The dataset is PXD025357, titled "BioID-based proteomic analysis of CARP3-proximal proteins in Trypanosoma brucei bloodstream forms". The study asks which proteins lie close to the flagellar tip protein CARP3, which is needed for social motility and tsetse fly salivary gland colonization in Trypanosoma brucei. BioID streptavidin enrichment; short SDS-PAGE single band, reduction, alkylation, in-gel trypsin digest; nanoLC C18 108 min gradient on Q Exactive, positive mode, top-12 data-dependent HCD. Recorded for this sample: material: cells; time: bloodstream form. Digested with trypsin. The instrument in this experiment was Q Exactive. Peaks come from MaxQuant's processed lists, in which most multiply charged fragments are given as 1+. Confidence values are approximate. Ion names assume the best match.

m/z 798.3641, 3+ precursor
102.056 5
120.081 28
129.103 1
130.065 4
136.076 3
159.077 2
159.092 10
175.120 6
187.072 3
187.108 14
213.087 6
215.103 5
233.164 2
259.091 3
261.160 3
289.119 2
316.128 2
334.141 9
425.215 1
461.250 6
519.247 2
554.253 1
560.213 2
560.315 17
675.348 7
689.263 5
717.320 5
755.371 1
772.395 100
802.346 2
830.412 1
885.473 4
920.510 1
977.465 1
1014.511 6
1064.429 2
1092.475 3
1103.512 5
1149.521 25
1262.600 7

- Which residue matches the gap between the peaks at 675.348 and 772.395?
  The step is 97.047; proline (P) has residue mass 97.053 and matches it.

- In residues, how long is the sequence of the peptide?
  Peptide length = 20 residues.

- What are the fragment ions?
  imm(E) (102.056), imm(F) (120.081), int SA (159.077), imm(W) (159.092), y1 (175.120), a2 (187.108), int PD (213.087), b2 (215.103), int LF-CO (233.164), int EE (259.091), int LF (261.160), int WE (316.128), y4 (461.250), b5 (560.213), y5 (560.315), y6 (675.348), b6 (689.263), y7-NH3 (755.371), y7 (772.395), b7 (802.346), y8 (885.473), y9 (1014.511), b9 (1064.429)

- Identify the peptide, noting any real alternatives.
  DVEDTELFDWEEIPDVSAQR (99%)

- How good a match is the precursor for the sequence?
  Calculation gives m/z 798.3642, hence an error of -0.1 ppm.

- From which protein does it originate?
  Elongation factor 1 gamma, putative (Tb11.01.4750, Q382L7), residues 488 to 507 (not unique: other genes encoding it, 1).

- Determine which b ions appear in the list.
  b2, b5, b6, b7 and b9.